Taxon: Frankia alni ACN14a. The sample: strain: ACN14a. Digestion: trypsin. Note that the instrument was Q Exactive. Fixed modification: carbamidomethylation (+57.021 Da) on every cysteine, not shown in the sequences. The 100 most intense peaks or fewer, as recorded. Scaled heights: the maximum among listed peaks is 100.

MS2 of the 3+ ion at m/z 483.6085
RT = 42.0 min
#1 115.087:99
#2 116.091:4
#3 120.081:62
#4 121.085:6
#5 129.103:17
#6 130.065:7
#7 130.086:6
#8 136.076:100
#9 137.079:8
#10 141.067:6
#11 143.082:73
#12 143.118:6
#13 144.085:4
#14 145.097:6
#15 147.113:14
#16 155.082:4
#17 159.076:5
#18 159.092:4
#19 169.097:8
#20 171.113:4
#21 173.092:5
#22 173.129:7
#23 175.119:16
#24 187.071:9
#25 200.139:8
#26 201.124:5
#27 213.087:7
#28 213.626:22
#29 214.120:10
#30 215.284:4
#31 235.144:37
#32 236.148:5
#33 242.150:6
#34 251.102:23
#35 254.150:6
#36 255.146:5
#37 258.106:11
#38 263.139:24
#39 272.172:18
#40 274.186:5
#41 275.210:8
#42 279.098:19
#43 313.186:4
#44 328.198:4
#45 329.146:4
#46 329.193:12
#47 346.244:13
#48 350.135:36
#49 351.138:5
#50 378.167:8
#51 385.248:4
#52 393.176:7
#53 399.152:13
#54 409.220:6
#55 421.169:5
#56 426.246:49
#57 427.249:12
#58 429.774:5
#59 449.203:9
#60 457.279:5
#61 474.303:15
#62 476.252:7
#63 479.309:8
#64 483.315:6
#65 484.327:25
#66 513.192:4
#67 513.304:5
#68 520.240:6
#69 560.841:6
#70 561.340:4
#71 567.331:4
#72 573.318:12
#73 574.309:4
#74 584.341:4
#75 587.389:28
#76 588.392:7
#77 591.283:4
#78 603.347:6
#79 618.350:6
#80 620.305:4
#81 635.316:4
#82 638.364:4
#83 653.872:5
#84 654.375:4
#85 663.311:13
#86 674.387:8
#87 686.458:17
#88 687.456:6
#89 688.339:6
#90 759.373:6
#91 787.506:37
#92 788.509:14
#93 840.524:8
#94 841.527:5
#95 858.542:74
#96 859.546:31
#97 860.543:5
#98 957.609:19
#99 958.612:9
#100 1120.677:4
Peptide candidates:
1. AAADYVATVLQAKK [very high]
Elemental formula: C65H109N17O20 | Error: +0.1 ppm | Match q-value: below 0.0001 | Protein match: Branched-chain amino acid ABC transporter (FRAAL0725, Q0RSR2) | Position in protein: 146-159 | Protein's organism: Frankia alni
Assignments: a2 = 115.087, a2 isotope = 116.091, y1-H2O = 129.103, y1-NH3 = 130.086, imm Y = 136.076, imm Y isotope = 137.079, b2 = 143.082, VA-CO internal = 143.118, b2 isotope = 144.085, AT-CO internal = 145.097, y1 = 147.113, AT-H2O internal = 155.082, AD-CO internal = 159.076, VA internal = 171.113, AT internal = 173.092, TV-CO internal = 173.129, AD internal = 187.071, AK internal = 200.139, TV internal = 201.124, b3 = 214.120, LQ internal = 242.150, DY-CO internal = 251.102, y2 = 275.210, DY internal = 279.098, LQA internal = 313.186, QAK internal = 328.198, b4 = 329.146, y3 = 346.244, ADY internal = 350.135, ADY internal isotope = 351.138, DYV internal = 378.167, y7-H2O 2+ = 385.248, AADY internal = 421.169, y8 2+ = 429.774, ADYV internal = 449.203, y4-NH3 = 457.279, y4 = 474.303, y9 2+ = 479.309, y10 2+ = 560.841, y10 2+ isotope = 561.340, y5 = 587.389, y5 isotope = 588.392, b6 = 591.283, y11 2+ = 618.350, y12 2+ = 653.872, y12 2+ isotope = 654.375, y6 = 686.458, y6 isotope = 687.456, y7 = 787.506, y7 isotope = 788.509, y8-H2O = 840.524, y8-H2O isotope = 841.527, y8 = 858.542, y8 isotope = 859.546, y8 2nd isotope = 860.543, y9 = 957.609, y9 isotope = 958.612, y10 = 1120.677
Apparently also in the isolation window: VYVNPDADFPGPR (3+, m/z 482.90): y1 = 175.119, b2 = 263.139, y2 = 272.172, y3 = 329.193, y4 = 426.246, b4 = 476.252, y5 = 573.318, y6 = 688.339, b7 = 759.373